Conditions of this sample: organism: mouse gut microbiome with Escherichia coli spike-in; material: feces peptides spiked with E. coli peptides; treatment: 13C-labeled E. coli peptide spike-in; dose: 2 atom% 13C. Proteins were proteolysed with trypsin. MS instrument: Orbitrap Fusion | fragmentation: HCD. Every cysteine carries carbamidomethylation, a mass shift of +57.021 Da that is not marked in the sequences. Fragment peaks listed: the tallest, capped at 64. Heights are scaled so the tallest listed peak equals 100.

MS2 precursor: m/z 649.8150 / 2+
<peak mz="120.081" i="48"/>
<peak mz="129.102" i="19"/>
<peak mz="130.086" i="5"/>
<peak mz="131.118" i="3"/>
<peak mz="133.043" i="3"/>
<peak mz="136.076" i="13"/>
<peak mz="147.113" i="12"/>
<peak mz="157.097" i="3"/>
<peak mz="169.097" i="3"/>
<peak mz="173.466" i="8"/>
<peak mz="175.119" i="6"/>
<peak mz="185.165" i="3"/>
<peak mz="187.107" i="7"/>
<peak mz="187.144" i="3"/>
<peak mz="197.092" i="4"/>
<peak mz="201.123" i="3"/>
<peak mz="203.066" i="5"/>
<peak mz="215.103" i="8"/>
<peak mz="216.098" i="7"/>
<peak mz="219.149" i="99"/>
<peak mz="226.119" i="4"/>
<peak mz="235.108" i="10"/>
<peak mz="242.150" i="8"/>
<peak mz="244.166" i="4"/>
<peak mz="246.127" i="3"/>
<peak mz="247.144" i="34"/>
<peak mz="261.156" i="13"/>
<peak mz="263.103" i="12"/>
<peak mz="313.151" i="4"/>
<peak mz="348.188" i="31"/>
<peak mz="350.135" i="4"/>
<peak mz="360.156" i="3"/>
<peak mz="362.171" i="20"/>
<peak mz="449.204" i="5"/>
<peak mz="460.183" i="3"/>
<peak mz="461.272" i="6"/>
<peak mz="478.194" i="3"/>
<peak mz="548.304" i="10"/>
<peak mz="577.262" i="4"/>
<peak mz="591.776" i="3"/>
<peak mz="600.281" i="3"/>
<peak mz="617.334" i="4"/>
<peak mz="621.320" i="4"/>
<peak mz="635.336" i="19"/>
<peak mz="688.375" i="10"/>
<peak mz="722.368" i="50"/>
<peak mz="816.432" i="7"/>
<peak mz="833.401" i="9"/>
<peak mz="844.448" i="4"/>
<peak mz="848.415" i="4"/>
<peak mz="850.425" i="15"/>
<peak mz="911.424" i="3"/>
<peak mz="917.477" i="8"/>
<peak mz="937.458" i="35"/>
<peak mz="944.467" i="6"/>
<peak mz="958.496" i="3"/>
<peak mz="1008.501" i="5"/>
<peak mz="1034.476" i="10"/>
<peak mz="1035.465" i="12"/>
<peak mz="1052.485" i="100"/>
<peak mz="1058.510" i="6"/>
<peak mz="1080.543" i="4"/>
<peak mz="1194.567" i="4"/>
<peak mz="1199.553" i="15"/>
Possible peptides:
  VFDSQSSSISNK (0.99)
Modified residues: none | Chemical formula: C54H87N15O22 | Precursor mass error: +0.3 ppm | Intensity explained: 79% | Residues whose order the peaks leave open: none
Peak annotations:
y1 147.113
y2 261.156
y3 348.188
y4 461.272
y5 548.304
y6 635.336
y7 722.368
y8 850.425
y9 937.458
y10 1052.485
y11 1199.553
y11++ 600.281
b2 247.144
b3 362.171
b4 449.204
b5 577.262
y1-H2O 129.102
y1-NH3 130.086
y8-NH3 833.401
y10-H2O 1034.476
y10-NH3 1035.465
a2 219.149
int. SI 201.123
int. DS 203.066
int. SQ 216.098
int. FD-CO 235.108
int. FD 263.103
int. FDS 350.135
int. FDSQ 478.194
F immonium 120.081